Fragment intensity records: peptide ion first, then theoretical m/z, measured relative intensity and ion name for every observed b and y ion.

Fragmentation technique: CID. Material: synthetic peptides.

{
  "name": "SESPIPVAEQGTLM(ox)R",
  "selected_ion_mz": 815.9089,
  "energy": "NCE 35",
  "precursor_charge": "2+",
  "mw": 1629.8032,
  "mz": [304.114, 322.154, 401.167, 425.708, 435.238, 461.227, 514.251, 536.286, 559.287, 593.308, 611.304, 615.829, 664.356, 707.872, 710.372, 721.366, 772.393, 781.409, 850.409, 910.452, 921.446, 1020.514, 1038.510, 1095.532, 1117.567, 1196.579, 1230.651, 1309.663, 1327.704, 1414.736, 1456.699],
  "intensity": [20, 16, 23, 1, 16, 4, 199, 19, 243, 76, 7, 10, 334, 389, 106, 71, 13, 48, 97, 39, 235, 23, 40, 8, 999, 14, 13, 9, 25, 4, 17],
  "assignment": ["b3", "y2", "b4", "y7++", "y3", "y8++", "b5", "y4", "y10++", "y5", "b6", "y11++", "y12++", "y13++", "b7", "y6", "y14++", "b8", "y7", "b9", "y8", "y9", "b10", "b11", "y10", "b12", "y11", "b13", "y12", "y13", "b14"]
}

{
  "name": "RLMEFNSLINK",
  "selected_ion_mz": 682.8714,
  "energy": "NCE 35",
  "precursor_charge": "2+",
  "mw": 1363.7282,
  "mz": [261.156, 270.192, 339.176, 374.240, 396.197, 401.233, 418.237, 439.713, 482.759, 487.324, 496.255, 530.276, 548.279, 552.797, 574.356, 604.821, 609.819, 677.344, 688.399, 791.387, 835.467, 878.419, 964.510, 991.503, 1095.550, 1104.587, 1208.634, 1218.630],
  "intensity": [316, 14, 29, 140, 7, 40, 3, 112, 5, 101, 24, 230, 4, 21, 63, 4, 17, 14, 16, 148, 107, 263, 51, 689, 17, 999, 35, 260],
  "assignment": ["y2", "b2", "b5++", "y3", "b6++", "b3", "y7++", "b7++", "y8++", "y4", "b8++", "b4", "y9++", "b9++", "y5", "y10++", "b10++", "b5", "y6", "b6", "y7", "b7", "y8", "b8", "y9", "b9", "y10", "b10"]
}

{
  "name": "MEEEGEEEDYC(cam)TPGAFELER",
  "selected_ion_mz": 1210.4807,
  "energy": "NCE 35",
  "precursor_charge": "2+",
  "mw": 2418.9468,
  "mz": [390.133, 417.246, 519.176, 546.288, 576.197, 671.808, 693.357, 705.240, 764.394, 821.415, 834.282, 858.365, 918.468, 922.886, 951.397, 963.325, 1015.918, 1019.516, 1078.352, 1080.439, 1144.960, 1179.546, 1241.415, 1342.610, 1401.446, 1457.637, 1502.493, 1586.679, 1656.568, 1715.722, 1727.605, 1844.764, 1874.673, 1901.786],
  "intensity": [5, 12, 16, 34, 10, 5, 107, 45, 30, 28, 43, 16, 999, 5, 3, 60, 26, 368, 139, 62, 7, 307, 96, 208, 141, 183, 294, 105, 20, 106, 51, 10, 48, 38],
  "assignment": ["b3", "y3", "b4", "y4", "b5", "y11++", "y5", "b6", "y6", "y7", "b7", "y14++", "y8", "y15++", "y16++", "b8", "y17++", "y9", "b9", "y18++", "y19++", "y10", "b10", "y11", "b11", "y12", "b12", "y13", "b14", "y14", "b15", "y15", "b16", "y16"]
}

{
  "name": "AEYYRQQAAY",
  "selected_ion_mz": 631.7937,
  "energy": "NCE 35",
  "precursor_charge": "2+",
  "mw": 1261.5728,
  "mz": [182.081, 201.087, 253.118, 324.155, 342.161, 364.150, 368.690, 406.190, 450.222, 452.214, 470.220, 505.738, 527.214, 531.754, 541.257, 580.273, 596.275, 683.315, 736.374, 811.373, 899.437, 939.432, 1010.469, 1062.500, 1081.506, 1191.543],
  "intensity": [27, 16, 94, 34, 1, 32, 1, 2, 9, 20, 23, 267, 145, 285, 999, 20, 5, 51, 57, 41, 49, 126, 223, 47, 113, 1],
  "assignment": ["y1", "b2", "y2", "y3", "b5++", "b3", "y6++", "b6++", "y7++", "y4", "b7++", "b8++", "b4", "y8++", "b9++", "y5", "y9++", "b5", "y6", "b6", "y7", "b7", "b8", "y8", "b9", "y9"]
}